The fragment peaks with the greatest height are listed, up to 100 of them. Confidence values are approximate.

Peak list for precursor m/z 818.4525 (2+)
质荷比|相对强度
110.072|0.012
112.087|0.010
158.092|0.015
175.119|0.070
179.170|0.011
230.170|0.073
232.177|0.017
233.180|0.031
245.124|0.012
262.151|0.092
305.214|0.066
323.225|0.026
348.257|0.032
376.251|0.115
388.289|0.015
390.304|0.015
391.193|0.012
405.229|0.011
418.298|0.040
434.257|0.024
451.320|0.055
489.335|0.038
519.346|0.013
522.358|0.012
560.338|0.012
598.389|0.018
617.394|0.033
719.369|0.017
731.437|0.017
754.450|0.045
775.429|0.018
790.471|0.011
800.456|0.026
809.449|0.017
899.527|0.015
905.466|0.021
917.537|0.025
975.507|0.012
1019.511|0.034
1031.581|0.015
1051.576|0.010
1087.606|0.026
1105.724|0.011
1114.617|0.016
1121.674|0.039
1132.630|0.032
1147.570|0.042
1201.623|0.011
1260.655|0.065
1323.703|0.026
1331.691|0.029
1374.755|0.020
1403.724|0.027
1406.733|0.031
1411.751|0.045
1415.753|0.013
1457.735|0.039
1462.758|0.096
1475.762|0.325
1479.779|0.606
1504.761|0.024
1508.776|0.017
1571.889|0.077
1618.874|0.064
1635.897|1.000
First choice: [TMTpro]-ALQNSVNTLESR (0.99)
Modified residues: a TMTpro tag on the N-terminus
Elemental formula: C62[13C]7H119N19[15N]2O24
Error: -0.5 ppm
Bond coverage: 10 of 11
From protein: Calcium-binding and coiled-coil domain-containing protein 2 (CALCOCO2, A0A9F2KWU2)
Protein positions: 212-223
Measured neutral mass: 1634.890 Da
Order taken from the database: S5-V6
Peak assignments: precursor (1635.897), b1 (376.251), y2 (262.151), y1 (175.119), cleaved tag (305.214), y11 (1260.655), y10 (1147.570), b2 (489.335), y9 (1019.511), b3 (617.394), a1 (348.257), b8 (1132.630), b5-H2O (800.456), b6 (917.537), y8 (905.466), b10 (1374.755), b4 (731.437), precursor-H2O++ (809.449), y6 (719.369), b8-H2O (1114.617), b7 (1031.581), y1-NH3 (158.092), b6-H2O (899.527), y2-NH3 (245.124), y3 (391.193), Imm-R-NH3 (112.087)

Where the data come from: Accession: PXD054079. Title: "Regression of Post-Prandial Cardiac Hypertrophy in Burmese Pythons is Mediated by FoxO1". The sample was sourced from Python bivittatus. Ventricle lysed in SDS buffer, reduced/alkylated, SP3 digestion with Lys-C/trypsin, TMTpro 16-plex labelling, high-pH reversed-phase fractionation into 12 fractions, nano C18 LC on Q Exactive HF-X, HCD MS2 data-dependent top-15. Sample details: material: heart ventricle tissue; mixed: pooled feeding timepoints (TMT multiplex). Protein digestion was performed with trypsin. Acquisition was done on Q Exactive HF-X. Charge deconvolution was applied to those fragments whose charge was readable.